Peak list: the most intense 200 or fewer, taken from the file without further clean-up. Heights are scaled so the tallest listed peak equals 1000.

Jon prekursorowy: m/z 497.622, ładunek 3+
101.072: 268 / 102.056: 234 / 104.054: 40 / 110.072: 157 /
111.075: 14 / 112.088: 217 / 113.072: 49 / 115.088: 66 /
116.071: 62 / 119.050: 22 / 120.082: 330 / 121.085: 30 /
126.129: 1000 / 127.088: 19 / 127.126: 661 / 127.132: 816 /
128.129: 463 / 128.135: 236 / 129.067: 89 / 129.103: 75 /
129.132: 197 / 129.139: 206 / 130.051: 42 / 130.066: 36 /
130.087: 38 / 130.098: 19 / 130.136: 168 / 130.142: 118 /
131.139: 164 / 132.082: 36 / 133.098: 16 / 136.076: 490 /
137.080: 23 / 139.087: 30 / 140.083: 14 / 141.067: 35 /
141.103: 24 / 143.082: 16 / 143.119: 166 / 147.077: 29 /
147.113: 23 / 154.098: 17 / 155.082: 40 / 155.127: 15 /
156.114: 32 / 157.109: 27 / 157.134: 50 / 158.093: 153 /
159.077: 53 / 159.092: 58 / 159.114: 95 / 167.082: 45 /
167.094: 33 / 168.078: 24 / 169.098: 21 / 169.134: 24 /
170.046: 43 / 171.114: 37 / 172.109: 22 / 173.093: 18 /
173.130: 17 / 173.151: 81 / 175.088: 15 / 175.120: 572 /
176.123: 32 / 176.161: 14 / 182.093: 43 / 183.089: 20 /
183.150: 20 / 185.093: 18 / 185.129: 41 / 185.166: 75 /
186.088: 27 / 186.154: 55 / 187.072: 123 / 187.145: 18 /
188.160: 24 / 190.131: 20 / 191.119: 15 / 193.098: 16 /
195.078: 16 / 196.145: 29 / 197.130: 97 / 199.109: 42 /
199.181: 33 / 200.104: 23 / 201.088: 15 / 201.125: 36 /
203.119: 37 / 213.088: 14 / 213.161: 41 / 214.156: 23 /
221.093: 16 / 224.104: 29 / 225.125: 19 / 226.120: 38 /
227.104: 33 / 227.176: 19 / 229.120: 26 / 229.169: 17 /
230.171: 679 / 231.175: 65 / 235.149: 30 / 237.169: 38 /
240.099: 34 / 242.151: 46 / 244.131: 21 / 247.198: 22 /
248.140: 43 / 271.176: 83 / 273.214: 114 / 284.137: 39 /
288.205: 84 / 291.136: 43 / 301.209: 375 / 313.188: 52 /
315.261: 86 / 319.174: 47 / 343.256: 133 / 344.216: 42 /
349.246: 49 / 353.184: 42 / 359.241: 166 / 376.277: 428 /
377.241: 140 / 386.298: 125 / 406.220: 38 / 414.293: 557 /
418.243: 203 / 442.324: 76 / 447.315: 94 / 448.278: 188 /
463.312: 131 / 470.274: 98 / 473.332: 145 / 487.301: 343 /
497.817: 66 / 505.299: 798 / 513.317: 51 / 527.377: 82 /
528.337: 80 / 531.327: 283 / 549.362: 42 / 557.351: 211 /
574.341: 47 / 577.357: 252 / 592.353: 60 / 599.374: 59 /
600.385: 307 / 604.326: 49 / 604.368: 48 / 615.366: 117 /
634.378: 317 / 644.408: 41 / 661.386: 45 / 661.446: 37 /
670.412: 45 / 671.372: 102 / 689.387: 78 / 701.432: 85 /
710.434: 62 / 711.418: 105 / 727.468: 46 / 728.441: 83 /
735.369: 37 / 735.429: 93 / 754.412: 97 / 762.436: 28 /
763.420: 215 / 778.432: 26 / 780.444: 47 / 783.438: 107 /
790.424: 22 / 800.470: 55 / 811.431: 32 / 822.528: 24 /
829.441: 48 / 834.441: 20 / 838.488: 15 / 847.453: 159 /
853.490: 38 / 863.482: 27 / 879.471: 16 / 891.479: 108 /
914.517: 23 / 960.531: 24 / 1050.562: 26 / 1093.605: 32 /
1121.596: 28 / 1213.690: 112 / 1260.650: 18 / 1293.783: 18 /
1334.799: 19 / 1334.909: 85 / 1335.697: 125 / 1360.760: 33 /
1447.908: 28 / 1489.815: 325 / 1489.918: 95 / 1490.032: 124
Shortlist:
1. (tmt)-AIYGEQIQALR (99%)
Modified residues: a TMT 6/10/11-plex tag on the N-terminus
Formula: C64[13C]4H112N17[15N]O19
Calculated monoisotopic mass: 1489.8456 Da
Bonds covered: 10 of 10
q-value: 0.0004
Precursor neutral mass: 1489.844 Da
Order not shown by the fragments: none
Marked peaks:
126.129	reporter
127.132	reporter
230.171	tag ion
127.126	reporter
175.120	y1
414.293	b2
136.076	Y immonium
128.129	reporter
301.209	b1
487.301	y4
634.378	b4
600.385	y5
101.072	Q immonium
577.357	b3
128.135	reporter
102.056	E immonium
112.088	R-NH3 immonium
763.420	b5
129.139	reporter
129.132	reporter
130.136	reporter
359.241	y3
131.139	reporter
158.093	y1-NH3
386.298	a2
130.142	reporter
273.214	a1
891.479	b6
711.418	y6-NH3
470.274	y4-NH3
735.429	a5
288.205	y2
271.176	y2-NH3
728.441	y6
231.175	tag ion M+1
313.188	int(IQA)
549.362	a3
176.123	y1 M+1
157.109	y1-H2O
863.482	a6
914.517	y8
137.080	Y immonium M+1

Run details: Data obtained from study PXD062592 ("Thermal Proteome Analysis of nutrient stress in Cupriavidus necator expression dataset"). The biological source of the sample is Cupriavidus necator H16. Sample conditions: strain: H16; material: cells. The proteins had been digested by trypsin. Recorded on Q Exactive. Fragments with a clear isotope pattern were recalculated as singly charged ions.